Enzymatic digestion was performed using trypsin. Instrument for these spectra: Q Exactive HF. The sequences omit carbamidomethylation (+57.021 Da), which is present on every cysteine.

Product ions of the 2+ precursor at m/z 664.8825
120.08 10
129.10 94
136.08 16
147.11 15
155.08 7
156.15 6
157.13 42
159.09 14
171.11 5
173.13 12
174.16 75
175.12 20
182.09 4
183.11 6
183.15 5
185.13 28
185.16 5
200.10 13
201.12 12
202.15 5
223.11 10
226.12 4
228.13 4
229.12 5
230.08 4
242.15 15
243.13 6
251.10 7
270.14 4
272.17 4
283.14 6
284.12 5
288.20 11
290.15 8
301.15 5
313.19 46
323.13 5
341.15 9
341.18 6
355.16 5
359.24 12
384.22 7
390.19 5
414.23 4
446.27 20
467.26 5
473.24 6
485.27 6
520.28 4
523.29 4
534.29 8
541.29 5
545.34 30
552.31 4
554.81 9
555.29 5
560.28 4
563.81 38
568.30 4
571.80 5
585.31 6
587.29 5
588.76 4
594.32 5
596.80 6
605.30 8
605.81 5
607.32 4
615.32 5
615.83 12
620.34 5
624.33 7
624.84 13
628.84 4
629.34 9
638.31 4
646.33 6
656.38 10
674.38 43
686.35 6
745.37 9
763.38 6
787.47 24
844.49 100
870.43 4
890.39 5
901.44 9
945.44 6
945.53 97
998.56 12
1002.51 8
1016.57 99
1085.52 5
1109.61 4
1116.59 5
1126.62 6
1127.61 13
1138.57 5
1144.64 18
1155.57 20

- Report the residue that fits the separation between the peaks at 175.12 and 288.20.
  Difference 113.08, in line with leucine or isoleucine (L/I) (residue mass 113.08).

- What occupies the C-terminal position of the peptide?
  Arginine, R.

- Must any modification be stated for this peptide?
  No modifications to list.

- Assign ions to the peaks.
  - y1 +R, 175.12
- y2 +I, 288.20
- y3 +A, 359.24
- y4 +S, 446.27
- y5 +V, 545.34
- y6 +E, 674.38
- y7 +L, 787.47
- y8 +G, 844.49
- y9 +T, 945.53
- y10 +A, 1016.57
- y11 +Q, 1144.64
- b2 +AL, 185.13
- b3 +Q, 313.19
- b4 +A, 384.22
- b5 +T, 485.27
- y8-NH3^2+, 414.23
- y10-H2O, 998.56
- y11-H2O, 1126.62
- y11-NH3, 1127.61
- y11-H2O^2+, 563.81
- b5-H2O, 467.26
- a2, 157.13
- internal GL, 171.11
- internal QA, 200.10
- internal EV-CO, 201.12
- internal EV, 229.12
- internal LQ, 242.15
- internal LE, 243.13
- internal QAT-H2O, 283.14
- internal QAT, 301.15

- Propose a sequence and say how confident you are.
  ALQATGLEVSAIR
Posterior probability: 99%